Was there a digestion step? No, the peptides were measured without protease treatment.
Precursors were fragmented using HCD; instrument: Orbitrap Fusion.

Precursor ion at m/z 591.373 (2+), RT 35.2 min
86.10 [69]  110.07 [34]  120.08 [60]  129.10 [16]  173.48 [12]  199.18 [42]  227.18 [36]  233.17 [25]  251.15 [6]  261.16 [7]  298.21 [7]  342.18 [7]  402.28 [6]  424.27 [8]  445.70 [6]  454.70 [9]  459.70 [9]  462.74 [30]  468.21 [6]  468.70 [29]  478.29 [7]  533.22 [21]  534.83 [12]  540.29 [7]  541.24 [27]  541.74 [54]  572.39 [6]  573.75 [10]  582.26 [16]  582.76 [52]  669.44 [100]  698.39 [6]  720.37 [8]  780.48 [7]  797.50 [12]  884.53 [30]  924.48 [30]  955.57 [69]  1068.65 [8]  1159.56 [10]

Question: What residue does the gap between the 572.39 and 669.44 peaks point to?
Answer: Measured gap 97.05 versus residue mass 97.05: a match to proline (P).

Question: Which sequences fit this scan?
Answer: ILASQPGIRKV (99%)

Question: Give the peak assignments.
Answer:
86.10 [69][immonium L/I]  110.07 [34][unknown]  120.08 [60][unknown]  129.10 [16][unknown]  173.48 [12][unknown]  199.18 [42][a2]  227.18 [36][b2]  233.17 [25][unknown]  251.15 [6][unknown]  261.16 [7][unknown]  298.21 [7][b3]  342.18 [7][unknown]  402.28 [6][y3]  424.27 [8][internal-PGIR]  445.70 [6][unknown]  454.70 [9][unknown]  459.70 [9][unknown]  462.74 [30][unknown]  468.21 [6][unknown]  468.70 [29][unknown]  478.29 [7][y9++]  533.22 [21][unknown]  534.83 [12][y10++]  540.29 [7][unknown]  541.24 [27][unknown]  541.74 [54][unknown]  572.39 [6][y5]  573.75 [10][unknown]  582.26 [16][unknown]  582.76 [52][unknown]  669.44 [100][y6]  698.39 [6][unknown]  720.37 [8][unknown]  780.48 [7][unknown]  797.50 [12][y7]  884.53 [30][y8]  924.48 [30][unknown]  955.57 [69][y9]  1068.65 [8][y10]  1159.56 [10][unknown]

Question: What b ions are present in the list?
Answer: b2 and b3.